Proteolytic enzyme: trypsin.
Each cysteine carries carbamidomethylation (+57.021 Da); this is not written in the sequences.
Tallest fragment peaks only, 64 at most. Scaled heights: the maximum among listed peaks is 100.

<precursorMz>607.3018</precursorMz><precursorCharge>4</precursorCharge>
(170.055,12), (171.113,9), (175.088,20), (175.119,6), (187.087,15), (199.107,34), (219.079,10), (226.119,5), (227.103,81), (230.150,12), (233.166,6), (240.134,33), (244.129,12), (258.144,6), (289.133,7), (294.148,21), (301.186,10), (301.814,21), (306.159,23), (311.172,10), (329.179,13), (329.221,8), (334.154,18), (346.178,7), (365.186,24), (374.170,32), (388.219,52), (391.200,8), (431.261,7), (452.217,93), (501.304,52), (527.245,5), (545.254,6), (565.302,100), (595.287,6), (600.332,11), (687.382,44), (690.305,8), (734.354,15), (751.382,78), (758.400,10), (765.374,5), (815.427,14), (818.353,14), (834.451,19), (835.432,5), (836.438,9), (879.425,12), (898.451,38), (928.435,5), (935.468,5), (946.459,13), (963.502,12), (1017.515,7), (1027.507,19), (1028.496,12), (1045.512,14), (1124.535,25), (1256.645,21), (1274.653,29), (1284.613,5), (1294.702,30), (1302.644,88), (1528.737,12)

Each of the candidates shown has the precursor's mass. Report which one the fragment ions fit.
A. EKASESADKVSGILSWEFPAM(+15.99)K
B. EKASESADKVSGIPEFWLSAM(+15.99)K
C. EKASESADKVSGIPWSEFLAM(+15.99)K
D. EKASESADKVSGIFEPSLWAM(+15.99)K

Result: B, EKASESADKVSGIPEFWLSAM(+15.99)K. Matched b and y ions: 11 for A, 17 for B, 12 for C and 12 for D.

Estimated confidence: very strong
Peak labels: 171.113 = GI internal | 199.107 = PE-28 internal | 219.079 = AM(+15.99) internal | 227.103 = PE internal | 230.150 = a_2 | 240.134 = b_2-18 | 244.129 = DK internal | 258.144 = b_2 | 294.148 = y_2 | 301.186 = a_3 | 306.159 = FW-28 internal | 311.172 = b_3-18 | 329.179 = b_3 | 334.154 = FW internal | 365.186 = y_3 | 374.170 = PEF internal | 388.219 = y_4-64 | 452.217 = y_4 | 501.304 = y_5-64 | 527.245 = b_5-18 | 545.254 = b_5 | 565.302 = y_5 | 595.287 = b_12^2 | 687.382 = y_6-64 | 734.354 = y_6-17 | 751.382 = y_6 | 818.353 = b_8 | 834.451 = y_7-64 | 898.451 = y_7 | 928.435 = b_9-18 | 946.459 = b_9 | 1017.515 = a_10 | 1027.507 = y_8 | 1028.496 = b_10-17 | 1045.512 = b_10 | 1124.535 = y_9 | 1274.653 = a_13 | 1302.644 = b_13 | 1528.737 = b_15